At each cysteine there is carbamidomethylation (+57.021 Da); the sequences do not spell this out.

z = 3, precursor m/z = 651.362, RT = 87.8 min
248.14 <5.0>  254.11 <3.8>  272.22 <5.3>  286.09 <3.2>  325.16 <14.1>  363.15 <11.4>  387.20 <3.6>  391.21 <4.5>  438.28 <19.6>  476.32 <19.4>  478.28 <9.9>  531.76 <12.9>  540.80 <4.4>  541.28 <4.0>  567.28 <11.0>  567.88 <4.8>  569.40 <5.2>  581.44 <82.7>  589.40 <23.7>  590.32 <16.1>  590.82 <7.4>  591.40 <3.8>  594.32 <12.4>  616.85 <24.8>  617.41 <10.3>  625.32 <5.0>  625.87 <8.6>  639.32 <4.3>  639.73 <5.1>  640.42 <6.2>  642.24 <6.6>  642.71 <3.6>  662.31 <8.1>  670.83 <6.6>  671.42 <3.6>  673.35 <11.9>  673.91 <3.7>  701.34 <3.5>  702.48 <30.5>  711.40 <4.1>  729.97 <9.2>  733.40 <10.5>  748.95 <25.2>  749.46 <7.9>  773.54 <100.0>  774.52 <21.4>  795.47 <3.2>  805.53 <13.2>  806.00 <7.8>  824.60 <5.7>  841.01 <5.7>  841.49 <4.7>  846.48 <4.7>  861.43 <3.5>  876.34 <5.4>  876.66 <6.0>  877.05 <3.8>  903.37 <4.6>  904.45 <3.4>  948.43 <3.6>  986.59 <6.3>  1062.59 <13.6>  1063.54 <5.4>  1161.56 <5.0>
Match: EAAALRPEQNVAILLDTK
Estimated confidence: very strong, 99%
Alternative assignments: n/a
Modified residues: none
Molecular formula: C85H146N24O28
Calculated mass: 1951.0738 Da
Share of listed intensity explained: 68%
Bond coverage: 13 of 17
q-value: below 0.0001
Taxon: Prymnesium parvum
Measured neutral mass: 1951.064 Da
Order not fixed by the main ion series: E1-A2, P7-Q9, T17-K18
What each peak is:
248.14 <5.0>[y2]  254.11 <3.8>[b3-H2O]  272.22 <5.3>[b3]  286.09 <3.2>[none]  325.16 <14.1>[b4-H2O]  363.15 <11.4>[y3]  387.20 <3.6>[none]  391.21 <4.5>[none]  438.28 <19.6>[b5-H2O]  476.32 <19.4>[y4]  478.28 <9.9>[none]  531.76 <12.9>[none]  540.80 <4.4>[b10²⁺]  541.28 <4.0>[none]  567.28 <11.0>[none]  567.88 <4.8>[none]  569.40 <5.2>[none]  581.44 <82.7>[b11-H2O²⁺]  589.40 <23.7>[y5]  590.32 <16.1>[none]  590.82 <7.4>[none]  591.40 <3.8>[none]  594.32 <12.4>[b6-H2O]  616.85 <24.8>[b12-H2O²⁺]  617.41 <10.3>[none]  625.32 <5.0>[none]  625.87 <8.6>[b12²⁺]  639.32 <4.3>[none]  639.73 <5.1>[none]  640.42 <6.2>[none]  642.24 <6.6>[none]  642.71 <3.6>[none]  662.31 <8.1>[none]  670.83 <6.6>[y12²⁺]  671.42 <3.6>[none]  673.35 <11.9>[b13-H2O²⁺]  673.91 <3.7>[none]  701.34 <3.5>[none]  702.48 <30.5>[y6]  711.40 <4.1>[none]  729.97 <9.2>[b14-H2O²⁺]  733.40 <10.5>[none]  748.95 <25.2>[y13²⁺]  749.46 <7.9>[none]  773.54 <100.0>[y7]  774.52 <21.4>[y7 M+1]  795.47 <3.2>[b15²⁺]  805.53 <13.2>[y14²⁺]  806.00 <7.8>[none]  824.60 <5.7>[none]  841.01 <5.7>[y15²⁺]  841.49 <4.7>[none]  846.48 <4.7>[none]  861.43 <3.5>[none]  876.34 <5.4>[none]  876.66 <6.0>[y16²⁺]  877.05 <3.8>[none]  903.37 <4.6>[none]  904.45 <3.4>[none]  948.43 <3.6>[none]  986.59 <6.3>[y9]  1062.59 <13.6>[b10-H2O]  1063.54 <5.4>[none]  1161.56 <5.0>[none]

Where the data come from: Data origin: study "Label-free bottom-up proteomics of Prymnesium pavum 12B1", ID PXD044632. This one is from Prymnesium parvum. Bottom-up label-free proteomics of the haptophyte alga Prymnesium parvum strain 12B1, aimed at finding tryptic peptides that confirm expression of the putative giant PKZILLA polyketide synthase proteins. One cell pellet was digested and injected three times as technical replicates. Sample details: strain: 12B1; material: lyophilized cell pellet; extract: tryptic peptides (urea/SDS lysate). The protease here was trypsin. Instrument and fragmentation method: Orbitrap Fusion, CID. Fragments were measured at unit resolution, so match them within 0.5 m/z.